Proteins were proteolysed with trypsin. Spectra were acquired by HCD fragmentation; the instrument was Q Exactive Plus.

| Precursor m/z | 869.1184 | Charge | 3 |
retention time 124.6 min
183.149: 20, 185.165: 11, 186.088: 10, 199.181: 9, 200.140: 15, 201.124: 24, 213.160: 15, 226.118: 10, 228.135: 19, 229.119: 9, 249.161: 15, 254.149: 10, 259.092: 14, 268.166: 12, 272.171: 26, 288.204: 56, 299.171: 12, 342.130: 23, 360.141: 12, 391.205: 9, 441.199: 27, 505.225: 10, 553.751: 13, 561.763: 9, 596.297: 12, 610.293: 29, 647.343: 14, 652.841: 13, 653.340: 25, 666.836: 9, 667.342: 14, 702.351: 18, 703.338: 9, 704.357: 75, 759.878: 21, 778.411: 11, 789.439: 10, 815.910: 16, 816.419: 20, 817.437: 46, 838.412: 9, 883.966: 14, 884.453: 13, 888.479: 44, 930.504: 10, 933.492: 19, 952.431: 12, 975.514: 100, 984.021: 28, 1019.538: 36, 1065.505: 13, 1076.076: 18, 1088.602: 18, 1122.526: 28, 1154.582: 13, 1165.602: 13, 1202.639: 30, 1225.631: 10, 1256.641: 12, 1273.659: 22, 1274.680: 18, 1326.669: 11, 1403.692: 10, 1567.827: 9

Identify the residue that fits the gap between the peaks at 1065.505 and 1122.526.
Subtraction gives 57.021, which matches the residue mass of glycine (G) (57.021).

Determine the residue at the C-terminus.
Arginine (R)

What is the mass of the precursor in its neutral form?
That works out to 2604.333 Da: (m/z − 1.00728) × 3.

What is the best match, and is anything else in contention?
IPGLEHASMEGPIANLSALGTEELR
How sure: confident, 99%
Other candidates: none

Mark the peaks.
a2 (183.149); internal-AN (186.088); internal-NL-28 (200.140); internal-LS (201.124); internal-NL (228.135); internal-EE (259.092); b3 (268.166); y2 (288.204); internal-IAN (299.171); internal-TEE-18 (342.130); internal-TEE (360.141); b11(2+) (561.763); b12(2+) (610.293); b6 (647.343); b13(2+) (666.836); b14(2+) (702.351); y6 (704.357); b16(2+) (815.910); y7 (817.437); y8 (888.479); y9 (975.514); b10 (1065.505); y10 (1088.602); b11 (1122.526); y11 (1202.639); y12-17 (1256.641); y12 (1273.659); b14 (1403.692)

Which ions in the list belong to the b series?
b3, b6, b10, b11, b12, b13, b14 and b16.